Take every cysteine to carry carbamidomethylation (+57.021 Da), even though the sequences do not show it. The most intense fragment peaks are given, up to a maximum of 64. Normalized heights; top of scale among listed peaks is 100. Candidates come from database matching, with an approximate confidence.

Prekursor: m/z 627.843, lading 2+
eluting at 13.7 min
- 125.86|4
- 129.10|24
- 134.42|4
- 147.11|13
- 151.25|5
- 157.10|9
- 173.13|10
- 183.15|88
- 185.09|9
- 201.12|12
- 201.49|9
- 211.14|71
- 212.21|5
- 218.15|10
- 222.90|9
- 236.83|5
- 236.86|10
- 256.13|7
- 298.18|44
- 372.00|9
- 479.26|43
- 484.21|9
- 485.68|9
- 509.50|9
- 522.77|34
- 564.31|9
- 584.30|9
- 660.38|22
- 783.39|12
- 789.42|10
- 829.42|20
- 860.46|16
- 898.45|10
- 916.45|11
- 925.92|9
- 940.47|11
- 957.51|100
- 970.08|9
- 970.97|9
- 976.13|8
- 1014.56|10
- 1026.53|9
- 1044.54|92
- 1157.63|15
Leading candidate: PLSPAETRGGAAK
Match probability: 0.99
Mods: none
Theoretical neutral mass: 1253.6728 Da
Share of listed intensity explained: 75%
Bonds covered: 8 of 12
Observed mass: 1253.671 Da
Order not fixed by the main ion series: T7-A11
Ion assignments: 129.10 y1-H2O | 147.11 y1 | 157.10 internal SP-CO | 183.15 a2 | 185.09 internal SP | 201.12 y2-NH3 | 211.14 b2 | 218.15 y2 | 256.13 internal SPA | 298.18 b3 | 479.26 y10++ | 522.77 y11++ | 660.38 y7 | 789.42 y8 | 860.46 y9 | 940.47 y10-NH3 | 957.51 y10 | 1026.53 y11-H2O | 1044.54 y11 | 1157.63 y12

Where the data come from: Fragmentation | HCD. The sample consists of synthetic peptides.